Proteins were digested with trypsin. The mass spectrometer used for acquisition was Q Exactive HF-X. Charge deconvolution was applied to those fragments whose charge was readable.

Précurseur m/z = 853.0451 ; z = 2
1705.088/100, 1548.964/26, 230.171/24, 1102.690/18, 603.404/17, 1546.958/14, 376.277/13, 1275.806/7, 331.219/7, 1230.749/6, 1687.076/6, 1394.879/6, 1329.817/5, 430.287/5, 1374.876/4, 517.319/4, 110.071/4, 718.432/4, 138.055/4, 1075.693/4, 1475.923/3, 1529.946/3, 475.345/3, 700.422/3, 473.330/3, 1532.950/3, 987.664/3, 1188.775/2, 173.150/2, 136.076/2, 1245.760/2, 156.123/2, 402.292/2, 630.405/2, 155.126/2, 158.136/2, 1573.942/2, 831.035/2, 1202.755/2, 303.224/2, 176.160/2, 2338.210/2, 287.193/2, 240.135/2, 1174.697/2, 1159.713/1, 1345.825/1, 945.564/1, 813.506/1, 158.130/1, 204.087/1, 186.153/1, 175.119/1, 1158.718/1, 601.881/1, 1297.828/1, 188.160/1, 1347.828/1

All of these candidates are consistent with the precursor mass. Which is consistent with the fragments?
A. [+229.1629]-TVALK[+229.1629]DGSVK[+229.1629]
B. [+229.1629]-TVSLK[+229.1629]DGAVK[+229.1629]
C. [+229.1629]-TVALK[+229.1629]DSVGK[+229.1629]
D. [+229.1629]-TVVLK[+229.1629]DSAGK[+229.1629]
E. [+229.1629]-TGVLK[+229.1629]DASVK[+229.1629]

Answer: B

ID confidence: 99%
Peak labels:
- whole tag, 230.171
- a1+, 303.224
- b1+, 331.219
- y1+, 376.277
- a2+, 402.292
- b2+, 430.287
- y2+, 475.345
- b3+, 517.319
- y4+, 603.404
- b4+, 630.405
- y5-H2O+, 700.422
- y5+, 718.432
- b5+, 987.664
- y6+, 1075.693
- b6+, 1102.690
- b7+, 1159.713
- y7+, 1188.775
- a8+, 1202.755
- b8+, 1230.749
- y8+, 1275.806
- b9+, 1329.817
- y9+, 1374.876
- prec+, 1705.088